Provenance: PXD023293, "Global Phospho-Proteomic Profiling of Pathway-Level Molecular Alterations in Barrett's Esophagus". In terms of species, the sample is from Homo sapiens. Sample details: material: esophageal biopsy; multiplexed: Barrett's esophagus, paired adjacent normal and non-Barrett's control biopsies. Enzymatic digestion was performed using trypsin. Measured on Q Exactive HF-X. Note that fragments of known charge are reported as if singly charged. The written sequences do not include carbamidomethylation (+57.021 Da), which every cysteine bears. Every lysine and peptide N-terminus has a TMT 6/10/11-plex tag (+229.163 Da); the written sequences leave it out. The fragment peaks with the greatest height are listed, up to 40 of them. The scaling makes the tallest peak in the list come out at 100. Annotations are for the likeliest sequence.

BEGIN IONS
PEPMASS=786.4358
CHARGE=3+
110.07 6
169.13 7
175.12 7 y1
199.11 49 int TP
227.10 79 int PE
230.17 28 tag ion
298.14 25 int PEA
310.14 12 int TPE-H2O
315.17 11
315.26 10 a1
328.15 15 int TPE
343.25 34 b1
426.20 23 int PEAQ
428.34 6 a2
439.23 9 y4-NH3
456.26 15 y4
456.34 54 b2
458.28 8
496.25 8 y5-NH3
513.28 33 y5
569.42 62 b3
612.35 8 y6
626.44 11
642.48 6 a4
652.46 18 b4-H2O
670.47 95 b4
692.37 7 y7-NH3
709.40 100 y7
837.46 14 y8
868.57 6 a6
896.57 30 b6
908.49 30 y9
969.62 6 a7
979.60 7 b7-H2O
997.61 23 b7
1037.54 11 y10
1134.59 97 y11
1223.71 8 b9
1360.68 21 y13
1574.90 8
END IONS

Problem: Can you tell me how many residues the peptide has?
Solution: Residue count: 20.

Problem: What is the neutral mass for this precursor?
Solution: From (m/z − 1.00728) × 3 we get 2356.286 Da.

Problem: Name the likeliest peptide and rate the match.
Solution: LIITPETPEPEAQPVGPPSR
How sure: secure
Also possible: n/a

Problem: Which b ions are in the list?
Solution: b1, b2, b3, b4, b6, b7 and b9.

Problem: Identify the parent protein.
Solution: Inositol-trisphosphate 3-kinase C (ITPKC, Q96DU7), residues 330 to 349.

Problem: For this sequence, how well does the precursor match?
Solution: The computed m/z is 786.4353; the error is therefore +0.6 ppm.

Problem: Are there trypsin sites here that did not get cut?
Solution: Count: 0.